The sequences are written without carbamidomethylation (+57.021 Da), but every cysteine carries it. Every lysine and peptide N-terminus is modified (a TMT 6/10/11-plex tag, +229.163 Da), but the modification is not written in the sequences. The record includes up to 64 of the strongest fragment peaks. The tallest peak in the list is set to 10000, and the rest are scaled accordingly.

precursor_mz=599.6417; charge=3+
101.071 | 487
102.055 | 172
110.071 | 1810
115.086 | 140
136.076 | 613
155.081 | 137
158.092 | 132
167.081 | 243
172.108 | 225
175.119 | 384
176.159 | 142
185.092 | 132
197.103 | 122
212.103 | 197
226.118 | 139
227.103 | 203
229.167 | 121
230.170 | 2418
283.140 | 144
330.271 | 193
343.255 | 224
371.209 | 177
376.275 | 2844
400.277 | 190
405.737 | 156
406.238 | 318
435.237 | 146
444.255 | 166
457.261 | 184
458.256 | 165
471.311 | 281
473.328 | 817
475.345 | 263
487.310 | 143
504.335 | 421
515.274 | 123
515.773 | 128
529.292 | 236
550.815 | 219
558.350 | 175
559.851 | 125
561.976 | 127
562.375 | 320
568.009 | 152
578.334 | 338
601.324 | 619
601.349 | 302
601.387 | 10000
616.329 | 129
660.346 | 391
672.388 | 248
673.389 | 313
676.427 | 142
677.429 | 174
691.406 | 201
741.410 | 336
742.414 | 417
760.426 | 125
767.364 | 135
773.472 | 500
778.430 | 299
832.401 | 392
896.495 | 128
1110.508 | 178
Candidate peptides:
1. FNLSSHNQS(+79.97)PK, 0.99
Molecular formula: C70[13C]8H124N19[15N]2O25P; Calculated mass: 1795.9024 Da; Precursor mass error: +0.5 ppm; Share of listed intensity explained: 31%; Protein: Anaphase-promoting complex subunit 1 (Anapc1, A6HQ36)
Fragment assignments: y(1) (376.275), whole tag (230.170), H immonium (110.071), y(2) (473.328), Q immonium (101.071), b(4)-H2O (673.389), b(5) (778.430), b(4) (691.406), b(6)(2+) (458.256), b(7)(2+) iso1 (515.773), b(5)-H2O (760.426), b(7)(2+) (515.274)

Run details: Sample species: Rattus norvegicus. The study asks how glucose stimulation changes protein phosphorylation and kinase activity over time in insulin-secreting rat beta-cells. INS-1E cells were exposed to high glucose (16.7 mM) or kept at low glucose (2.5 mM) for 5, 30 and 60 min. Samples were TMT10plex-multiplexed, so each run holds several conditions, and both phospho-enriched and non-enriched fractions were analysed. The sample: strain: INS-1E; material: cell lysate; medium: Krebs-Ringer bicarbonate HEPES buffer; extract: TiO2 phosphopeptide-enriched; multiplexed conditions: high glucose 16.7 mM and low glucose 2.5 mM at 5, 30 and 60 min. Digestion enzyme: trypsin. Measurements were performed with LTQ Orbitrap Elite as the instrument.